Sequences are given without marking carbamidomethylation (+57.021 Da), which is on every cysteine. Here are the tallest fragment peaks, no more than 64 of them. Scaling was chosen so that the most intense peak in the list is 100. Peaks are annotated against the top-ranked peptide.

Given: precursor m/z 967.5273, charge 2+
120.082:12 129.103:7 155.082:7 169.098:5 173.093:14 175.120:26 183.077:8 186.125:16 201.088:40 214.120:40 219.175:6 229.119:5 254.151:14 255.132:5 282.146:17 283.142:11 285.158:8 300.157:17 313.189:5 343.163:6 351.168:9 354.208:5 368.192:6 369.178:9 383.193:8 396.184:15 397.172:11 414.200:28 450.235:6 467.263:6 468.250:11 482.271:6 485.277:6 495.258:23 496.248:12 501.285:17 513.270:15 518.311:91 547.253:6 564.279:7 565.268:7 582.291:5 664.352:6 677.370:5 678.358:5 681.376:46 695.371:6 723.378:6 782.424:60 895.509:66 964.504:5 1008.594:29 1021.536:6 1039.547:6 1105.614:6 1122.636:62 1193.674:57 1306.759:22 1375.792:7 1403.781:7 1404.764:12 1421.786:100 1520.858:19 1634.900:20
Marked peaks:
* 120.082 = imm. F
* 173.093 = a2+
* 175.120 = y1+
* 183.077 = b2-H2O+
* 186.125 = int VN-CO
* 201.088 = b2+
* 214.120 = int VN
* 229.119 = int S(+27.99)L
* 282.146 = b3-H2O+
* 285.158 = int AVN
* 300.157 = b3+
* 313.189 = int VNV
* 397.172 = b4-NH3+
* 414.200 = b4+
* 485.277 = a5+
* 495.258 = b5-H2O+
* 496.248 = b5-NH3+
* 501.285 = y4-NH3+
* 513.270 = b5+
* 518.311 = y4+
* 664.352 = y5-NH3+
* 681.376 = y5+
* 723.378 = b7-H2O+
* 782.424 = y6+
* 895.509 = y7+
* 1008.594 = y8+
* 1021.536 = b10-H2O+
* 1039.547 = b10+
* 1105.614 = y9-NH3+
* 1122.636 = y9+
* 1193.674 = y10+
* 1306.759 = y11+
* 1403.781 = y12-H2O+
* 1404.764 = y12-NH3+
* 1421.786 = y12+
* 1520.858 = y13+
* 1634.900 = y14+
Top candidate: EAVNVS(+27.99)LANLLTYPFVR, 90%
Mass error: +4.7 ppm
Intensity explained: 83%
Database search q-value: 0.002

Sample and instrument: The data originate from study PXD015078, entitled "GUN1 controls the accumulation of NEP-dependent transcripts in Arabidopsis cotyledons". Sampled organism(s): Arabidopsis thaliana. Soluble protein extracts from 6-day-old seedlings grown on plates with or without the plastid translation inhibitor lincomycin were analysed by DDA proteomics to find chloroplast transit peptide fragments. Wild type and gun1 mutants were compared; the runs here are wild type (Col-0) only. Protein digestion was performed with trypsin. Instrument | Q Exactive.